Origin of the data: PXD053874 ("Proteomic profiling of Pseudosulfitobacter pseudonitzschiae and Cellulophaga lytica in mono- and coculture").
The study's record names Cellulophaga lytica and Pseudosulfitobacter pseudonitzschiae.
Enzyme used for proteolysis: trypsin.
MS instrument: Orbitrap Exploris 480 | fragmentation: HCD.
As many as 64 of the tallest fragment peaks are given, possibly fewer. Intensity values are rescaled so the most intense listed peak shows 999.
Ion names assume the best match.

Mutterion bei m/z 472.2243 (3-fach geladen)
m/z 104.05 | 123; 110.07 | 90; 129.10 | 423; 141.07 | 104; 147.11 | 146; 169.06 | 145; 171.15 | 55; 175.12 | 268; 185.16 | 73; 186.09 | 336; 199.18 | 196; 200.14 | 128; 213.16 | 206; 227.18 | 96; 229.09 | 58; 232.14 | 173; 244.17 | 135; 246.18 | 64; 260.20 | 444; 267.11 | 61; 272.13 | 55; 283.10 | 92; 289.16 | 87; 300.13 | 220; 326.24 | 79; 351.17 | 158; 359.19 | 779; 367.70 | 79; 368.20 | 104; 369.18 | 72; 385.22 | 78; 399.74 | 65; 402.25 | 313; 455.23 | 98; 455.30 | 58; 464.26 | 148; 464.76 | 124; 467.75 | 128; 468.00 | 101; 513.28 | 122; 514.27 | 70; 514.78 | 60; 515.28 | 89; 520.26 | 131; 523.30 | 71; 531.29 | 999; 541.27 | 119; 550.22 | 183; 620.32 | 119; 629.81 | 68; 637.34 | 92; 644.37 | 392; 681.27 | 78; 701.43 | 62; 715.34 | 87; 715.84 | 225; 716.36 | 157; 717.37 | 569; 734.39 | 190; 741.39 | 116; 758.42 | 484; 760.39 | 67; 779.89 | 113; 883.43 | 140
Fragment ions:
175.12: y1
523.30: y4
637.34: y5
734.39: y6
367.70: y6^2
267.11: b2
550.22: b5
681.27: b6
620.32: y5-NH3
717.37: y6-NH3
359.19: y6-NH3^2
104.05: immonium M
110.07: immonium H
Top hit: HEGPEMPNYGKR, 0.99
Calculated mass: 1413.6459 Da | Precursor mass error: +3.6 ppm | Intensity explained: 25% | Bond coverage: 6 of 11 | Specificity: one end was not made by the enzyme | Order not fixed by the main ion series: H1-E2, G3-E5, Y9-K11